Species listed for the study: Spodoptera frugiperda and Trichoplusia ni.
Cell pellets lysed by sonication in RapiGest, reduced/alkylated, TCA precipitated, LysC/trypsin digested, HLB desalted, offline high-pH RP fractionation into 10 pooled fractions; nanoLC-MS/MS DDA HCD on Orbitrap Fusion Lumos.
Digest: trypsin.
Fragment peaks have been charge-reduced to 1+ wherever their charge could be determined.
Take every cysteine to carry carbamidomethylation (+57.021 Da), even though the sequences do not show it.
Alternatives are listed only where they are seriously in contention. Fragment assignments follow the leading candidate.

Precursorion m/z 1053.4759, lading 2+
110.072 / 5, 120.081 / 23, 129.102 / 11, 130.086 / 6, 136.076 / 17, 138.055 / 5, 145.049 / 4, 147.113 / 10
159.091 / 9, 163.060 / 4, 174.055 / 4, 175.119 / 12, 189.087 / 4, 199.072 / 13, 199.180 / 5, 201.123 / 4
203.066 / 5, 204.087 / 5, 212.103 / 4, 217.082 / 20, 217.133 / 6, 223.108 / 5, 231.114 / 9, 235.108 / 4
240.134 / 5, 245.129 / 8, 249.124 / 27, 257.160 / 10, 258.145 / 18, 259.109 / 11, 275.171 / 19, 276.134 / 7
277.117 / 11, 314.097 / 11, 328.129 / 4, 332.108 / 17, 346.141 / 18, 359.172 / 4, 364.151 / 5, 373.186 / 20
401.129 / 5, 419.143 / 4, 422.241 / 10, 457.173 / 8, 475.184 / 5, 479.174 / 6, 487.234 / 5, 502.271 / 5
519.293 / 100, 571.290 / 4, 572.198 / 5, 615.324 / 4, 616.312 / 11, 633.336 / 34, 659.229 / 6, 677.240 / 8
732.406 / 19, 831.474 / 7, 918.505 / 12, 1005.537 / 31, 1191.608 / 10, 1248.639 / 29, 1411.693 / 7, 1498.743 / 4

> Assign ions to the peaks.
- 120.08: F immonium
- 129.10: y1-H2O
- 130.09: y1-NH3
- 136.08: Y immonium
- 147.11: y1
- 159.09: W immonium
- 189.09: SE-CO internal
- 199.07: SE-H2O internal
- 203.07: DS internal
- 212.10: NP internal
- 217.08: SE internal
- 217.13: PF-CO internal
- 235.11: FS internal
- 245.13: PF internal
- 249.12: a2
- 257.16: y2-H2O
- 258.15: y2-NH3
- 259.11: b2-H2O
- 275.17: y2
- 276.13: FQ internal
- 277.12: b2
- 314.10: SED-H2O internal
- 332.11: SED internal
- 346.14: b3-H2O
- 359.17: NPF internal
- 364.15: b3
- 373.19: PFQ internal
- 419.14: SEDS internal
- 422.24: y3
- 475.18: b4-H2O
- 479.17: FSED internal
- 487.23: NPFQ internal
- 502.27: y4-NH3
- 519.29: y4
- 616.31: y5-NH3
- 633.34: y5
- 677.24: b6-H2O
- 732.41: y6
- 831.47: y7
- 918.51: y8
- 1005.54: y9
- 1191.61: y10
- 1248.64: y11
- 1411.69: y12
- 1498.74: y13

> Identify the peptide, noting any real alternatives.
  EFSEDSYGWSSVVNPFQK | confident

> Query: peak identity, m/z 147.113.
m/z 147.113 represents y1, namely the last residue (K), charge 1+.